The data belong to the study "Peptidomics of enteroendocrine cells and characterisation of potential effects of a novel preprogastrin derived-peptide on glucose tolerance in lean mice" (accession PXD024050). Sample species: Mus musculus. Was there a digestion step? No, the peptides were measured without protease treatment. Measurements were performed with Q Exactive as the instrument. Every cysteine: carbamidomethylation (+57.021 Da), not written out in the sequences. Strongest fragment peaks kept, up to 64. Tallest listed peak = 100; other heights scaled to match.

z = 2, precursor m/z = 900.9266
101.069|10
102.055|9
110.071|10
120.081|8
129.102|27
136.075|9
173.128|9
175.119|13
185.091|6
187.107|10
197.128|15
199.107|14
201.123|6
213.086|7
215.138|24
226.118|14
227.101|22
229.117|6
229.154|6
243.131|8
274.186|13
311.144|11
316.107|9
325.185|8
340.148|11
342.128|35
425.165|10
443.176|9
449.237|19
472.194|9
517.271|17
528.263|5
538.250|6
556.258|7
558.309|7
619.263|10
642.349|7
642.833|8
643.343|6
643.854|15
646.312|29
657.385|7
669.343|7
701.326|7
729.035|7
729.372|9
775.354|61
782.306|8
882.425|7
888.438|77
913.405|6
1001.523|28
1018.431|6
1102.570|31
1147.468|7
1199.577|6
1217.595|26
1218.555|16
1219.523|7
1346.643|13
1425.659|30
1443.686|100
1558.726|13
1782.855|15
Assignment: ELDPEDTLLEENEVR
How sure: 0.99
Modified residues: none | Chemical formula: C75H121N19O32 | Theoretical neutral mass: 1799.8425 Da | Share of listed intensity explained: 62% | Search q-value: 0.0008 | Organism: Mus musculus | Precursor neutral mass: 1799.839 Da | Stretches of unproven order: E1-L2, N12-E13
Ion assignments:
101.069|10 (?)
102.055|9 (a(1))
110.071|10 (?)
120.081|8 (?)
129.102|27 (?)
136.075|9 (?)
173.128|9 (?)
175.119|13 (y(1))
185.091|6 (int DP-CO)
187.107|10 (?)
197.128|15 (?)
199.107|14 (int PE-CO)
201.123|6 (int LD-CO)
213.086|7 (int DP)
215.138|24 (a(2))
226.118|14 (?)
227.101|22 (int PE)
229.117|6 (int LD)
229.154|6 (?)
243.131|8 (b(2))
274.186|13 (y(2))
311.144|11 (?)
316.107|9 (?)
325.185|8 (?)
340.148|11 (b(3)-H2O)
342.128|35 (int DPE)
425.165|10 (?)
443.176|9 (int PEDT)
449.237|19 (?)
472.194|9 (?)
517.271|17 (y(4))
528.263|5 (?)
538.250|6 (?)
556.258|7 (int PEDTL)
558.309|7 (?)
619.263|10 (?)
642.349|7 (?)
642.833|8 (?)
643.343|6 (?)
643.854|15 (?)
646.312|29 (y(5))
657.385|7 (?)
669.343|7 (int PEDTLL)
701.326|7 (?)
729.035|7 (?)
729.372|9 (?)
775.354|61 (y(6))
782.306|8 (?)
882.425|7 (?)
888.438|77 (y(7))
913.405|6 (b(8))
1001.523|28 (y(8))
1018.431|6 (?)
1102.570|31 (y(9))
1147.468|7 (?)
1199.577|6 (y(10)-H2O)
1217.595|26 (y(10))
1218.555|16 (?)
1219.523|7 (?)
1346.643|13 (y(11))
1425.659|30 (?)
1443.686|100 (y(12))
1558.726|13 (y(13))
1782.855|15 (?)